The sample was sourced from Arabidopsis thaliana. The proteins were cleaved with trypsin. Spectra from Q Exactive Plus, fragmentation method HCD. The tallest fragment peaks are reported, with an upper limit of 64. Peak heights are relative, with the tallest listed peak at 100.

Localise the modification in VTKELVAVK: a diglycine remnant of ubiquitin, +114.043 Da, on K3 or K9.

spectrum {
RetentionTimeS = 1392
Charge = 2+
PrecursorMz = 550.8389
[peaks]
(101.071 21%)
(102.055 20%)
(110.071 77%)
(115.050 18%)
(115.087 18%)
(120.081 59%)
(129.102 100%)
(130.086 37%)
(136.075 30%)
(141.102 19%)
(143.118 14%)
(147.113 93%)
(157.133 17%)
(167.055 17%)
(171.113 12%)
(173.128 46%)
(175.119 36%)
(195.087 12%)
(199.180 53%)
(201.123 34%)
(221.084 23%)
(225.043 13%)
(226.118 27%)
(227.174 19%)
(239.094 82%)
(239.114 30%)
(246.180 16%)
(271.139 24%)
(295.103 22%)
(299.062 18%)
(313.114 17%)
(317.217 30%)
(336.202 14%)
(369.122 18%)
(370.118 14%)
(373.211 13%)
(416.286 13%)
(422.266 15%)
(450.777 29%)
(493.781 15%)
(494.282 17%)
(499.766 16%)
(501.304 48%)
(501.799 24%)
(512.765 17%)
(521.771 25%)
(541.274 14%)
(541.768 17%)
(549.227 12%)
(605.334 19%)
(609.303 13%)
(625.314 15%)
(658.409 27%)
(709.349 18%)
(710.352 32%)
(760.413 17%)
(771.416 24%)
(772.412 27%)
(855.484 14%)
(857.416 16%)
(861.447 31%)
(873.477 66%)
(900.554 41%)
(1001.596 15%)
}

The modification sits at K3, so the peptide is VTK[GG]ELVAVK. K3 accounts for y1 at 147.113, y3 at 317.217 and y6 at 658.409, which K9 cannot do.

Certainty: firm
Interpreted peaks: 102.06: immonium E, 129.10: y1-H2O, 130.09: y1-NH3, 147.11: y1, 173.13: a2, 201.12: b2, 246.18: y2, 317.22: y3, 416.29: y4, 450.78: y7^2, 501.30: y8^2, 658.41: y6, 855.48: b7, 900.55: y7, 1001.60: y8